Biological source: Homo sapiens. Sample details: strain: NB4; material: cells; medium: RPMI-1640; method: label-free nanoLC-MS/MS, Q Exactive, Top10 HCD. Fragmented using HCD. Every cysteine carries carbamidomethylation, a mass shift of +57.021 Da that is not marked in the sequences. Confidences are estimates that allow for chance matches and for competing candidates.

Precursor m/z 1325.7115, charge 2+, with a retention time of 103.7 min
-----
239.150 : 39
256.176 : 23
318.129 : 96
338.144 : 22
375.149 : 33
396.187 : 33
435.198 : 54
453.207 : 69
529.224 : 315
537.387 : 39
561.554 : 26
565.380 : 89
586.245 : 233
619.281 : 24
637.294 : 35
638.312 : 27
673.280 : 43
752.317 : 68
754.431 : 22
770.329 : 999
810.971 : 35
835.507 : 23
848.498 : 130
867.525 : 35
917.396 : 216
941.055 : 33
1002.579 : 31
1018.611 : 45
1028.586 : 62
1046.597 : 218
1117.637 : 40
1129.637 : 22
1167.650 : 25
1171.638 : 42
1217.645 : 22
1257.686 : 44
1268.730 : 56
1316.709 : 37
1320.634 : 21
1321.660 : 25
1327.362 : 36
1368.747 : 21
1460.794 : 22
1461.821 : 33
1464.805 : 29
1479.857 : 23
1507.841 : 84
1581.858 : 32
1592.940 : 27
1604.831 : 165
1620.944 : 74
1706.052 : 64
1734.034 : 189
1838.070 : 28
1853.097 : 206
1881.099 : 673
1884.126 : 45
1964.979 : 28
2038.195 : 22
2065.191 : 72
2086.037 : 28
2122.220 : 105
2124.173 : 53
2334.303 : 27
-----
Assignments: y3 (318.129); y4 (375.149); y6 (529.224); y7 (586.245); y8 (673.280); y9 (770.329); y10 (917.396); y17 (1604.831); y22 (2086.037); b2 (256.176); b5 (565.380); b8 (848.498); b10 (1046.597); b15²⁺ (754.431); b16 (1620.944); b16²⁺ (810.971); b17 (1734.034); b17²⁺ (867.525); b18 (1881.099); b18²⁺ (941.055); b20 (2065.191); b21 (2122.220); y9-H2O (752.317); b2-NH3 (239.150); b10-H2O (1028.586); b23-H2O²⁺ (1129.637); a5 (537.387); a16 (1592.940); a18 (1853.097); precursor-H2O²⁺ (1316.709); internal PSGPG (396.187); internal PSGPGG (453.207)
First choice: VRPVLPGEPTPPPGLLLFPSGPGGPSD 99%
Modified residues: none
Mass error: -3.1 ppm
From protein: Kinesin-like protein KIFC1 (KIFC1, Q9BW19)
Location: 317-343
Species: Homo sapiens
Observed mass: 2649.408 Da
Order not fixed by the main ion series: V1-R2, P3-L5, P6-E8, P9-T10, P11-L15, P22-G23, P25-D27